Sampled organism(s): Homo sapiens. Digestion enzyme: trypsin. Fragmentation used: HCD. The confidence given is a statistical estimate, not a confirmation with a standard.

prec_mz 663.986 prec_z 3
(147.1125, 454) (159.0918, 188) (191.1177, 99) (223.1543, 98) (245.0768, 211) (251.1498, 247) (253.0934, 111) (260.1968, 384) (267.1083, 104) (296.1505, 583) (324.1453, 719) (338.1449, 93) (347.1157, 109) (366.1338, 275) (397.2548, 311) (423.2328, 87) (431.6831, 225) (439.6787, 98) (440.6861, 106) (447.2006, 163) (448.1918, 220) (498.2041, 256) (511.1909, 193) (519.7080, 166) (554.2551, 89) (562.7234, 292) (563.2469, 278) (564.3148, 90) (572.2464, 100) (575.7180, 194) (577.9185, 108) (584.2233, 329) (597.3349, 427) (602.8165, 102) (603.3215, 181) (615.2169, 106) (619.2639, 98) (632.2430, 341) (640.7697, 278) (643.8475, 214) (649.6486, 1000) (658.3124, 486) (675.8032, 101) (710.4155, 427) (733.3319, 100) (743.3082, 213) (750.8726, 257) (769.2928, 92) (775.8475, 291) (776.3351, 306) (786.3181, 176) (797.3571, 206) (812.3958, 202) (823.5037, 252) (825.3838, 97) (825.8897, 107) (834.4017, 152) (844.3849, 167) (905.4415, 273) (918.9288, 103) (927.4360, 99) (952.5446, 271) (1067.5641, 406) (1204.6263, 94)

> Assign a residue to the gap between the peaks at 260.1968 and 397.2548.
The gap amounts to 137.0580; the matching residue is histidine (H) at residue mass 137.0589.

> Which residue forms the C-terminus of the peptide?
It is lysine (K).

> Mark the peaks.
y1 147.1125; y2 260.1968; y3 397.2548; y5 597.3349; y6 710.4155; y7 823.5037; y8 952.5446; y9 1067.5641; y10 1204.6263; y10^2+ 602.8165; y13^2+ 812.3958; y14^2+ 905.4415; b5 786.3181; b7^2+ 519.7080; b8^2+ 584.2233; b9^2+ 640.7697; b12^2+ 797.3571; b5-NH3 769.2928; b7-NH3^2+ 511.1909; b8-NH3^2+ 575.7180; b9-NH3^2+ 632.2430; parent-NH3^3+ 658.3124; int(HI-CO) 223.1543; int(DE) 245.0768; int(HI) 251.1498; int(HD) 253.0934; int(EH) 267.1083; int(AEH) 338.1449; int(WC(+57.02)) 347.1157; imm. W 159.0918

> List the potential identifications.
(+43.01)-HWC(+57.02)MKHDELLAEHIK
P(correct): 0.95

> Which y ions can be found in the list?
y1, y2, y3, y5, y6, y7, y8, y9, y10, y13 and y14.